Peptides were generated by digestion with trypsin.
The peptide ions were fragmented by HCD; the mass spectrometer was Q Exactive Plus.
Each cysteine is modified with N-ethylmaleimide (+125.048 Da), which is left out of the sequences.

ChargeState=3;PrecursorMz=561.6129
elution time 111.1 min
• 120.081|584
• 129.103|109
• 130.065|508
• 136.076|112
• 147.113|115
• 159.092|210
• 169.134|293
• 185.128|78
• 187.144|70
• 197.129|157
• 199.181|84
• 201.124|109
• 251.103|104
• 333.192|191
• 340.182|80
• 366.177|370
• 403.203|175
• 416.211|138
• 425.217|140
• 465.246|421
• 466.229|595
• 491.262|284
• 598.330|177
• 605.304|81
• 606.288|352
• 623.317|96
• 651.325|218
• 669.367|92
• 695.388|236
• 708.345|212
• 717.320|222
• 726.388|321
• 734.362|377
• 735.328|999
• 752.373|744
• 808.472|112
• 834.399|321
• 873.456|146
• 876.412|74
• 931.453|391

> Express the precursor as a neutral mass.
Neutral mass: 1681.817 Da; formula: (m/z − 1.00728) × 3.

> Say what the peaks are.
y1 +K (147.113) | y2 +W (333.192) | y4 +GT (491.262) | y5 +D (606.288) | y6 +E (735.328) | y7 +V (834.399) | y8 +P (931.453) | y8^2 (466.229) | b3 +DIH (366.177) | b4 +V (465.246) | b5 +W (651.325) | b6 +T (752.373) | b7^2 +P (425.217) | y1-H2O (129.103) | y6-H2O (717.320) | b6-H2O (734.362) | b7-H2O^2 (416.211) | a2 (201.124) | internal-PV-CO (169.134) | internal-PV (197.129) | imm(W) (159.092)

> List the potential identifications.
DIHVWTPVEDGTWK
Conf.: near certain

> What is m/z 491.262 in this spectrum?
The ion y4 accounts for m/z 491.262: the last 4 residues (GTWK), charge 1+.

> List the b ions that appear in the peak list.
b3, b4, b5, b6 and b7.

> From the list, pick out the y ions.
y1, y2, y4, y5, y6, y7 and y8.

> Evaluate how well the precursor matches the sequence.
The computed m/z is 561.6106; the error is therefore +4.1 ppm.